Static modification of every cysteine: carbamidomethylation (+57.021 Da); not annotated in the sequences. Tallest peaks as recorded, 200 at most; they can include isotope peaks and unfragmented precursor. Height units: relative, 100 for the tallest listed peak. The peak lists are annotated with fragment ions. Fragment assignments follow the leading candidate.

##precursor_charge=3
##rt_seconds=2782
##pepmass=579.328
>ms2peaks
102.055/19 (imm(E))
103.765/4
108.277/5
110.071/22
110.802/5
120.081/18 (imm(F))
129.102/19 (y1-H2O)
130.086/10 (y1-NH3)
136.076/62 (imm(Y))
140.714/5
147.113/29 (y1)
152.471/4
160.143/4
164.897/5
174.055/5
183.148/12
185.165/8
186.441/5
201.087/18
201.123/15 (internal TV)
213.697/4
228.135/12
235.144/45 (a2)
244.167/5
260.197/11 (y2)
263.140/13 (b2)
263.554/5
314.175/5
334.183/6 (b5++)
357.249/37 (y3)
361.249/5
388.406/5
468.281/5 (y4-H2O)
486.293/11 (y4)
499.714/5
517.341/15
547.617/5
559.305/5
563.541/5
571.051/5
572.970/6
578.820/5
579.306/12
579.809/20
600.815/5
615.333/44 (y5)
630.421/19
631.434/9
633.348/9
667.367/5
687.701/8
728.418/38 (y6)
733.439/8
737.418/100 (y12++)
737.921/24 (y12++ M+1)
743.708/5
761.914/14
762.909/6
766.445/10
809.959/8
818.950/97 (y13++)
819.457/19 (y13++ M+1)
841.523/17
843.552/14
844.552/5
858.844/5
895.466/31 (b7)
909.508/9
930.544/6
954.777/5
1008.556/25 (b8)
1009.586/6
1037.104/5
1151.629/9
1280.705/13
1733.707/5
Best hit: VYFRTVELIEEPIK
Probability correct: 99%
Modifications: none
Protein match: Beta-mannosidase (MANBA, O00462)
Protein's organism: Homo sapiens
Precursor neutral mass: 1734.962 Da

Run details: Taxon: Homo sapiens. The protein sample was treated with trypsin for digestion. Fragmentation method: HCD.